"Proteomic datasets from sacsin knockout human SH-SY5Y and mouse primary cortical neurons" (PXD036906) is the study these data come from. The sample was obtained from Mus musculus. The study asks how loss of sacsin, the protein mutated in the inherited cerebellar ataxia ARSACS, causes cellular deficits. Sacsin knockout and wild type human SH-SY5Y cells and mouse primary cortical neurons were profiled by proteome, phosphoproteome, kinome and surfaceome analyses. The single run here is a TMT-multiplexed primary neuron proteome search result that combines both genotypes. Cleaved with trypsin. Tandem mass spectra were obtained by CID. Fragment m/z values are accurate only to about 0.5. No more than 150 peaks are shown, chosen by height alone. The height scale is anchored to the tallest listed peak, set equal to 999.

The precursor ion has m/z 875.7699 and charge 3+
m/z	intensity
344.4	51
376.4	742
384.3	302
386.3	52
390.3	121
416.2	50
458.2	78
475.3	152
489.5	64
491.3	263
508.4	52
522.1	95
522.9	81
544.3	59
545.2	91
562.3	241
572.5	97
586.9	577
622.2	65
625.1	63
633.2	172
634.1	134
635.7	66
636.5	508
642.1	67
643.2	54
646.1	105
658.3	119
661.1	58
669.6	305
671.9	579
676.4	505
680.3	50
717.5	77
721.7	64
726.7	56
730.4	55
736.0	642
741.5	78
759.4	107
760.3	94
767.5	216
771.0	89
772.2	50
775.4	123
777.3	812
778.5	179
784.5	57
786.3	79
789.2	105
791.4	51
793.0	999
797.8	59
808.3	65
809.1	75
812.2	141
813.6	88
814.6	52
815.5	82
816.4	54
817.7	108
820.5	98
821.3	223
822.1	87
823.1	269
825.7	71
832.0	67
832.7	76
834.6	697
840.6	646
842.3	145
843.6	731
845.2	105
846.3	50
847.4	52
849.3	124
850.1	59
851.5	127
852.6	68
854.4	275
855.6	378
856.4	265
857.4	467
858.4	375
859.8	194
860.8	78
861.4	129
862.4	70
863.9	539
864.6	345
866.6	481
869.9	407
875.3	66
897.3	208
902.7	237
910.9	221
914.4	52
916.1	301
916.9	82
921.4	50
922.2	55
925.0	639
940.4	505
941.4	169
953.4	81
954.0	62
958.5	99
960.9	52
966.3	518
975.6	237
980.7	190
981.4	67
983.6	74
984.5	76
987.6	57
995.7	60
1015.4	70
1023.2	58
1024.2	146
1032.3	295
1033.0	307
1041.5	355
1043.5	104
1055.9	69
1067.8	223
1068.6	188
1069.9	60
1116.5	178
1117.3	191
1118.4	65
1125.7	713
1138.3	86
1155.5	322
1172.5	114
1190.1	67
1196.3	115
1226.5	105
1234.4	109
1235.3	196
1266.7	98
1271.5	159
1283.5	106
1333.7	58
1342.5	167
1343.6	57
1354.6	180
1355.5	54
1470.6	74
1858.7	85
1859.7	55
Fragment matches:
376.4 → y1
491.3 → y2
562.3 → y3
676.4 → y4
777.3 → y5
940.4 → y6
1041.5 → y7
1155.5 → y8
1283.5 → y9
1354.6 → y10
1858.7 → y14
987.6 → y15++
386.3 → b1
767.5 → b4
384.3 → b4++
914.4 → b5
1043.5 → b6
522.1 → b6++
1172.5 → b7
586.9 → b7++
1271.5 → b8
636.5 → b8++
1342.5 → b9
671.9 → b9++
1470.6 → b10
736.0 → b10++
793.0 → b11++
843.6 → b12++
925.0 → b13++
975.6 → b14++
1033.0 → b15++
1067.8 → b16++
1125.7 → b17++
544.3 → y3-H2O
545.2 → y3-NH3
658.3 → y4-H2O
759.4 → y5-H2O
916.1 → b13-H2O++
1116.5 → b17-H2O++
869.9 → parent-H2O+++
778.5 → y5 iso1
941.4 → y6 iso1
1343.6 → b9 iso1
1355.5 → y10 iso1
1859.7 → y14 iso1
ID: [TMT6plex]-RHEDFEEVAQNTYTNADK[TMT6plex]
Probability correct: 99%
Chemical formula: C107[13C]8H175N29[15N]2O39
Monoisotopic mass: 2624.2873 Da
Precursor error: +0.2 ppm
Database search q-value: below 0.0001
Protein match: Triple functional domain protein (Trio, Q0KL02)
Taxon: Mus musculus
Order taken from the database: H2-E3